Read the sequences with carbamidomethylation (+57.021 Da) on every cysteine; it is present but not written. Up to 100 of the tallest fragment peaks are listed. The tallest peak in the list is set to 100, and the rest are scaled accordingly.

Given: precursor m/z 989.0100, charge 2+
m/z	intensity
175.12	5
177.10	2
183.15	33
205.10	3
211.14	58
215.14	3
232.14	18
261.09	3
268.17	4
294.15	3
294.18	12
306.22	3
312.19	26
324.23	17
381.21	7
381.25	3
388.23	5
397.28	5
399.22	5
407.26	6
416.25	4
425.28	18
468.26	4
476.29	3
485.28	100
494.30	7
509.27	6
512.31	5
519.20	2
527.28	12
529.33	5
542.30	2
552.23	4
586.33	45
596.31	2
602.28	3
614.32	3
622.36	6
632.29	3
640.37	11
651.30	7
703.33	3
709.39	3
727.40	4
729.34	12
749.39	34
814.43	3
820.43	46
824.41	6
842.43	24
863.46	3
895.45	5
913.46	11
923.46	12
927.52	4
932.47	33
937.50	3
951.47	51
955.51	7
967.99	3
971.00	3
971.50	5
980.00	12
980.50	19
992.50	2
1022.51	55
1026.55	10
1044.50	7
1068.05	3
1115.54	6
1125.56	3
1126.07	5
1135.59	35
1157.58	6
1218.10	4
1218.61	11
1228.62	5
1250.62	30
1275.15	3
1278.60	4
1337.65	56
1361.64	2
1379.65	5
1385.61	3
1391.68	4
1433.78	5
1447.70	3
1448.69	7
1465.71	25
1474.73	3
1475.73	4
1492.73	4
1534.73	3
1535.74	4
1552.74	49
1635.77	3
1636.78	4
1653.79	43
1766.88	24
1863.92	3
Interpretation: IPLTSQSDLAMAYTPGVGR
Match probability: 0.99
PTMs: none
Precursor error: +0.9 ppm
Intensity explained: 86%
Cleavages seen: 17 of 18
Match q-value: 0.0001
Neutral mass: 1976.005 Da
Order taken from the database: G16-V17
Matched peaks: 175.12 y1, 183.15 a2, 211.14 b2, 215.14 internal LT, 232.14 y2, 294.18 internal PLT-H2O, 306.22 b3-H2O, 312.19 internal PLT, 324.23 b3, 388.23 y4, 397.28 a4, 399.22 internal PLTS, 407.26 b4-H2O, 425.28 b4, 468.26 y5-NH3, 485.28 y5, 494.30 b5-H2O, 512.31 b5, 527.28 internal PLTSQ, 586.33 y6, 614.32 internal PLTSQS, 622.36 b6-H2O, 640.37 b6, 709.39 b7-H2O, 727.40 b7, 749.39 y7, 814.43 a8, 820.43 y8, 824.41 b8-H2O, 842.43 b8, 923.46 y18-H2O++, 927.52 a9, 932.47 y18++, 937.50 b9-H2O, 951.47 y9, 955.51 b9, 980.00 prec-H2O++, 980.50 prec-NH3++, 1022.51 y10, 1026.55 b10, 1135.59 y11, 1157.58 b11, 1228.62 b12, 1250.62 y12, 1337.65 y13, 1391.68 b13, 1447.70 y14-H2O, 1448.69 y14-NH3, 1465.71 y14, 1474.73 b14-H2O, 1475.73 b14-H2O iso1, 1492.73 b14, 1534.73 y15-H2O, 1535.74 y15-H2O iso1, 1552.74 y15, 1635.77 y16-H2O, 1636.78 y16-NH3, 1653.79 y16, 1766.88 y17, 1863.92 y18

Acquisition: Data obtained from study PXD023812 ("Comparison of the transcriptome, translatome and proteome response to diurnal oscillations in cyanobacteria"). Taxonomy: Synechocystis sp. PCC 6803 substr. GT-I. The sample: strain: PCC 6803 substrain GT-I; material: cells; medium: BG-11; setting: turbidostat photobioreactor, artificial day-night light regime, 7% CO2. Proteins were subjected to digestion with trypsin. Acquired on Q Exactive HF with HCD.